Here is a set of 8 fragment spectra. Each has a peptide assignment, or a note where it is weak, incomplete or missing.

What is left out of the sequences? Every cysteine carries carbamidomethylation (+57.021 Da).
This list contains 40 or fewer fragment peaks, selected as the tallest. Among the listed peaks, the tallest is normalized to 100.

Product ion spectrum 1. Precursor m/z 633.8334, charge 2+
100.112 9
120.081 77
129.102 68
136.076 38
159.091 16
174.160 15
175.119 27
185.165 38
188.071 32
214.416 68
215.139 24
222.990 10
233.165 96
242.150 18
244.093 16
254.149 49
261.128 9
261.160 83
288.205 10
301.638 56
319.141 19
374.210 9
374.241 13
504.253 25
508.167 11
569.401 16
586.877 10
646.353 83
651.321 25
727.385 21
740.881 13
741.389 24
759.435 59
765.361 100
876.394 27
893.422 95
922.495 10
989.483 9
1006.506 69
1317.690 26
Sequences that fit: {"LFLQNFNSGAR": 0.99}
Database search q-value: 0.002; Residues whose order the peaks leave open: L1-F2, N7-A10
Peak identities:
100.112 9 none
120.081 77 imm(F)
129.102 68 none
136.076 38 none
159.091 16 none
174.160 15 none
175.119 27 y1+
185.165 38 none
188.071 32 none
214.416 68 none
215.139 24 none
222.990 10 none
233.165 96 a2+
242.150 18 internal-LQ
244.093 16 none
254.149 49 none
261.128 9 none
261.160 83 b2+
288.205 10 none
301.638 56 none
319.141 19 none
374.210 9 none
374.241 13 b3+
504.253 25 y5+
508.167 11 none
569.401 16 none
586.877 10 none
646.353 83 none
651.321 25 y6+
727.385 21 none
740.881 13 none
741.389 24 none
759.435 59 none
765.361 100 y7+
876.394 27 y8-NH3+
893.422 95 y8+
922.495 10 none
989.483 9 y9-NH3+
1006.506 69 y9+
1317.690 26 none

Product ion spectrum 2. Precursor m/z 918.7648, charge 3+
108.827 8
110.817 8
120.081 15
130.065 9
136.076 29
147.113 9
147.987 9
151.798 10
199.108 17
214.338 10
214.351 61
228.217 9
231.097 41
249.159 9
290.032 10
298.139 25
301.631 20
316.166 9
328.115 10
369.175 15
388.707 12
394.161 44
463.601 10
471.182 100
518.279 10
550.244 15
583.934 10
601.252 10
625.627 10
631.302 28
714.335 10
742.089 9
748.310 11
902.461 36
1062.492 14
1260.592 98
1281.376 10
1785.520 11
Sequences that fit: no confident match

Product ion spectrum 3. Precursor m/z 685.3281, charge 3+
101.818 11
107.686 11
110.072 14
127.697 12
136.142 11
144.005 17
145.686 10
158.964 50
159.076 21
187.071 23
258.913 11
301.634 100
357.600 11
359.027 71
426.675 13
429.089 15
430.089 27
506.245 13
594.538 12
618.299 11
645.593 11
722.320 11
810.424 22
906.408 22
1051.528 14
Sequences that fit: {"GEAGPAGSTGFAGPSGAAGHNGVK": 0.60, "something else": 0.40}
Peak identities:
101.818 11 none
107.686 11 none
110.072 14 imm(H)
127.697 12 none
136.142 11 none
144.005 17 none
145.686 10 none
158.964 50 none
159.076 21 a2+
187.071 23 b2+
258.913 11 none
301.634 100 none
357.600 11 none
359.027 71 none
426.675 13 none
429.089 15 none
430.089 27 none
506.245 13 none
594.538 12 none
618.299 11 none
645.593 11 none
722.320 11 none
810.424 22 y9+
906.408 22 none
1051.528 14 y12+

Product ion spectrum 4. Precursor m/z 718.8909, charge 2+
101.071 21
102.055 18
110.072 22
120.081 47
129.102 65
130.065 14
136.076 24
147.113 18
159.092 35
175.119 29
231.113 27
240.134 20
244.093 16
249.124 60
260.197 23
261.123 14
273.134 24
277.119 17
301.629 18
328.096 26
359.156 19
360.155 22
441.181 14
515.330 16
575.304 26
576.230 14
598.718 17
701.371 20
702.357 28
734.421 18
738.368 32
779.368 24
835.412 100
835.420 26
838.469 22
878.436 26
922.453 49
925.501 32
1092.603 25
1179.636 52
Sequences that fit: {"GTVSGSLTGLEFIR": 0.80, "something else": 0.20}
Peak identities:
101.071 21 none
102.055 18 imm(E)
110.072 22 none
120.081 47 imm(F)
129.102 65 none
130.065 14 none
136.076 24 none
147.113 18 none
159.092 35 none
175.119 29 y1+
231.113 27 none
240.134 20 b3-H2O+
244.093 16 none
249.124 60 none
260.197 23 none
261.123 14 none
273.134 24 none
277.119 17 none
301.629 18 none
328.096 26 none
359.156 19 none
360.155 22 none
441.181 14 none
515.330 16 none
575.304 26 none
576.230 14 none
598.718 17 none
701.371 20 none
702.357 28 none
734.421 18 y6+
738.368 32 none
779.368 24 none
835.412 100 none
835.420 26 none
838.469 22 none
878.436 26 none
922.453 49 none
925.501 32 none
1092.603 25 y10+
1179.636 52 y11+

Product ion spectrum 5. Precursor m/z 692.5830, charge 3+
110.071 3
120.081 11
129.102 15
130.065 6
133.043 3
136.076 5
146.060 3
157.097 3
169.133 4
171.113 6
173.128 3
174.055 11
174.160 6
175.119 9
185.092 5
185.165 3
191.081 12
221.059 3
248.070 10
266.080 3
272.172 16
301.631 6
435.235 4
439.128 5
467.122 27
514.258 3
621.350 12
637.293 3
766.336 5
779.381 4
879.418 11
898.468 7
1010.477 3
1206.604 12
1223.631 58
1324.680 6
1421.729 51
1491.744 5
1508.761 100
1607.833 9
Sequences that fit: unassigned

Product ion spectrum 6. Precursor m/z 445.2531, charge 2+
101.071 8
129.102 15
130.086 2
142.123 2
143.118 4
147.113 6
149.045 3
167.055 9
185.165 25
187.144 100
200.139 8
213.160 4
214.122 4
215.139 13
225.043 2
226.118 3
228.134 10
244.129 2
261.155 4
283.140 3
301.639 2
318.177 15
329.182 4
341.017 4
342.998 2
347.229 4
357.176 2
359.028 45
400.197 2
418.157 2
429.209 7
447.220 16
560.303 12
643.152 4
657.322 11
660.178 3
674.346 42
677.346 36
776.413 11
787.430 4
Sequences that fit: {"IVGGTDSLK": 0.75, "something else": 0.25}
Peak identities:
101.071 8 none
129.102 15 y1-H2O+
130.086 2 y1-NH3+
142.123 2 none
143.118 4 none
147.113 6 y1+
149.045 3 none
167.055 9 none
185.165 25 a2+
187.144 100 none
200.139 8 none
213.160 4 b2+
214.122 4 none
215.139 13 none
225.043 2 none
226.118 3 none
228.134 10 none
244.129 2 none
261.155 4 none
283.140 3 none
301.639 2 none
318.177 15 none
329.182 4 none
341.017 4 none
342.998 2 none
347.229 4 y3+
357.176 2 none
359.028 45 none
400.197 2 none
418.157 2 none
429.209 7 none
447.220 16 none
560.303 12 none
643.152 4 none
657.322 11 none
660.178 3 none
674.346 42 none
677.346 36 y7+
776.413 11 y8+
787.430 4 none

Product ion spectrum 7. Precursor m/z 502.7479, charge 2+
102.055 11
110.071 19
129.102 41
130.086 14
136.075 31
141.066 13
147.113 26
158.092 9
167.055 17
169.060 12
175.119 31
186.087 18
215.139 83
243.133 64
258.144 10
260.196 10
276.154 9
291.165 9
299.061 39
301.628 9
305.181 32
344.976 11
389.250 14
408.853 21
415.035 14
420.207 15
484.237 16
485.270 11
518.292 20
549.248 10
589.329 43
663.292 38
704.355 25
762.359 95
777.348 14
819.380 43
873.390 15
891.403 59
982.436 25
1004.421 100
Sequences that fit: {"IEVNEDGTK": 0.99}
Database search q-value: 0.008; Species: Xenopus laevis; Residues whose order the peaks leave open: G7-T8
Peak identities:
102.055 11 imm(E)
110.071 19 none
129.102 41 y1-H2O+
130.086 14 y1-NH3+
136.075 31 none
141.066 13 none
147.113 26 y1+
158.092 9 none
167.055 17 none
169.060 12 none
175.119 31 none
186.087 18 none
215.139 83 a2+
243.133 64 b2+
258.144 10 none
260.196 10 none
276.154 9 none
291.165 9 none
299.061 39 none
301.628 9 none
305.181 32 y3+
344.976 11 none
389.250 14 none
408.853 21 none
415.035 14 none
420.207 15 y4+
484.237 16 none
485.270 11 none
518.292 20 none
549.248 10 y5+
589.329 43 none
663.292 38 y6+
704.355 25 none
762.359 95 y7+
777.348 14 none
819.380 43 none
873.390 15 y8-H2O+
891.403 59 y8+
982.436 25 none
1004.421 100 none

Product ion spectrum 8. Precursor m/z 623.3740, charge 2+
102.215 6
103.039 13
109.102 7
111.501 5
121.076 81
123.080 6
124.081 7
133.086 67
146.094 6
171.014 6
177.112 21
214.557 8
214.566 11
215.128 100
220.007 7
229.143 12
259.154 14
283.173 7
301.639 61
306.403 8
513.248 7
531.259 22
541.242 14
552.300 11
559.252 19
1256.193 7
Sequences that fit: unknown

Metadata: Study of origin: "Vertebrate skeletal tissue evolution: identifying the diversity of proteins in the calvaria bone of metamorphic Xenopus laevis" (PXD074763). The sample under study is from Xenopus laevis. Enzyme used for proteolysis: trypsin. Note that the instrument was Q Exactive HF-X. The software merged each recognised isotope cluster into one peak at charge 1.